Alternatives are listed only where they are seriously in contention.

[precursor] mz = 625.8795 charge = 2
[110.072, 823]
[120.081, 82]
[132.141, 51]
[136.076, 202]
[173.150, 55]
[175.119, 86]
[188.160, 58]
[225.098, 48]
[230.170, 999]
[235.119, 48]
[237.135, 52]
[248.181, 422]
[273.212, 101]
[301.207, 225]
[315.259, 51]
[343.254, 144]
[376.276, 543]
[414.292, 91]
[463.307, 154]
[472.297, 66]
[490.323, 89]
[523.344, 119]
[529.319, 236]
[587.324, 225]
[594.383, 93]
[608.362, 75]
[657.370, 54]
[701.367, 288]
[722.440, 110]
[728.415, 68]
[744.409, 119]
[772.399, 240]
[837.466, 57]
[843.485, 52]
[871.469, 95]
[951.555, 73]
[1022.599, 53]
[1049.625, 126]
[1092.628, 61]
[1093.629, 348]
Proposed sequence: [TMT6plex]-ALDQAFK[TMT6plex]
Confidence: 99%
PTMs: a TMT 6/10/11-plex tag on the N-terminus and a TMT 6/10/11-plex tag on K7 | Precursor mass error: +0.7 ppm | Share of listed intensity explained: 40% | Protein's organism: Staphylococcus aureus | Measured neutral mass: 1249.744 Da
What each peak is:
m/z 120.081: imm(F)
m/z 230.170: whole tag
m/z 273.212: a1
m/z 301.207: b1
m/z 376.276: y1
m/z 414.292: b2
m/z 523.344: y2
m/z 529.319: b3
m/z 594.383: y3
m/z 657.370: b4
m/z 722.440: y4
m/z 728.415: b5
m/z 837.466: y5

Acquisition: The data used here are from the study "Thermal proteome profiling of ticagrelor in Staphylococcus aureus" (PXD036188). This one is from Staphylococcus aureus. Sample conditions: tmt mix: ticagrelor doses and temperatures (2D thermal proteome profiling). Proteins were cut into peptides with trypsin. Recorded on Q Exactive.